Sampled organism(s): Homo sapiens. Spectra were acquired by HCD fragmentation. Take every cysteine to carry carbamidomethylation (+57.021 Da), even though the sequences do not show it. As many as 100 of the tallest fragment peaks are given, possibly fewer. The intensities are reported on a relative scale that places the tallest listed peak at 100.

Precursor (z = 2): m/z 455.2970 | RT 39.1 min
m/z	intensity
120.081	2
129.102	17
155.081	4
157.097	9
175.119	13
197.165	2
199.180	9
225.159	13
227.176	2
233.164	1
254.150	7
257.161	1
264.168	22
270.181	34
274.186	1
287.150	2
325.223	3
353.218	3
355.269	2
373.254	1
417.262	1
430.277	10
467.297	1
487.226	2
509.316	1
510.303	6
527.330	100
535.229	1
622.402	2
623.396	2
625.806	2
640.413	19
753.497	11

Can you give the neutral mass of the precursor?
The value is 908.579 Da, the product of (m/z − 1.00728) and 2.

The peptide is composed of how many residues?
Its length is 9 residues.

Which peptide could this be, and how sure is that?
GVILPGVVR (99%)

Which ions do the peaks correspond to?
129.10 (a2); 155.08 (PG internal); 157.10 (b2); 175.12 (y1); 199.18 (IL-CO internal); 227.18 (IL internal); 254.15 (PGV internal); 257.16 (y2-NH3); 264.17 (y5^2); 270.18 (b3); 274.19 (y2); 353.22 (PGVV internal); 373.25 (y3); 430.28 (y4); 510.30 (y5-NH3); 527.33 (y5); 640.41 (y6); 753.50 (y7)

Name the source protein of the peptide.
Branched-chain-amino-acid aminotransferase, mitochondrial (BCAT2, O15382), residues 290 to 298.

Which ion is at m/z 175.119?
m/z 175.119 corresponds to y1, i.e. the last residue (R), charge 1+.

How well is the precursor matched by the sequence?
Expected m/z 455.2976; deviation -1.4 ppm.